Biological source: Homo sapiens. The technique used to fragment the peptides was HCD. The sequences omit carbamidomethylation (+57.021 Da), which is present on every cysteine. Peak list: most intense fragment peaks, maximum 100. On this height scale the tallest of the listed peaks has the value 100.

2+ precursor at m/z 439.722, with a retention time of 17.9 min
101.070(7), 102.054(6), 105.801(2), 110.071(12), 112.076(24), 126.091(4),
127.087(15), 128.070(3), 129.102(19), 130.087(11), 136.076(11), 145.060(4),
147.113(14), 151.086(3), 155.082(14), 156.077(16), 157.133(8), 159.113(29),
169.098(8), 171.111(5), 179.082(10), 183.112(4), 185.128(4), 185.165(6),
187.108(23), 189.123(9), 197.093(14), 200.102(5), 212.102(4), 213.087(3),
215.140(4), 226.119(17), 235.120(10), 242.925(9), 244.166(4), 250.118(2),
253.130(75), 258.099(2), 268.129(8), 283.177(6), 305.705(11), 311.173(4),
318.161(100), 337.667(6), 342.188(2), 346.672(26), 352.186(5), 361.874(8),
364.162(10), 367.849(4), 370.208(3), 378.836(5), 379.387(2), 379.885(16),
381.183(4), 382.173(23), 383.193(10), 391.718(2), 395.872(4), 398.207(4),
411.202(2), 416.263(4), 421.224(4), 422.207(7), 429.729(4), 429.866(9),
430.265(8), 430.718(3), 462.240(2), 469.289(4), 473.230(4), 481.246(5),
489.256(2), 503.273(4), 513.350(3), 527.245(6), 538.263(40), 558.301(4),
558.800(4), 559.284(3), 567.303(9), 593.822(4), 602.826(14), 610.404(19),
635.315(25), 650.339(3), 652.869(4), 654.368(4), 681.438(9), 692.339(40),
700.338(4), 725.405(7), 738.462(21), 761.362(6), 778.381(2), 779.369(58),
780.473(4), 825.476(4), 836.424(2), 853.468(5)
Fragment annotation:
- 318.161: y6^2
- 253.130: y2
- 779.369: y8
- 692.339: y7
- 538.263: y5
- 159.113: a2
- 346.672: y7^2
- 635.315: y6
- 382.173: y3
- 187.108: b2
- 226.119: b3-H2O
- 156.077: y1
- 127.087: int GP-CO
- 155.082: int GP
- 110.071: immonium H
- 364.162: y3-H2O
- 383.193: int PGVE
- 235.120: y2-H2O
- 169.098: b2-H2O
- 761.362: y8-H2O
- 102.054: immonium E
- 337.667: y7-H2O^2
- 481.246: y4
- 381.183: y8-H2O^2
- 398.207: b5
- 311.173: int GPGV
- 212.102: int GPG
- 145.060: int SG
- 370.208: a5
- 430.718: prec-H2O^2
Ranking: {"VSGPGVEPH": "very high"}
Modified residues: none | Molecular formula: C38H59N11O13 | Calculated monoisotopic mass: 877.4294 Da | Explained intensity: 57% | Neutral mass: 877.429 Da | Residues whose order the peaks leave open: none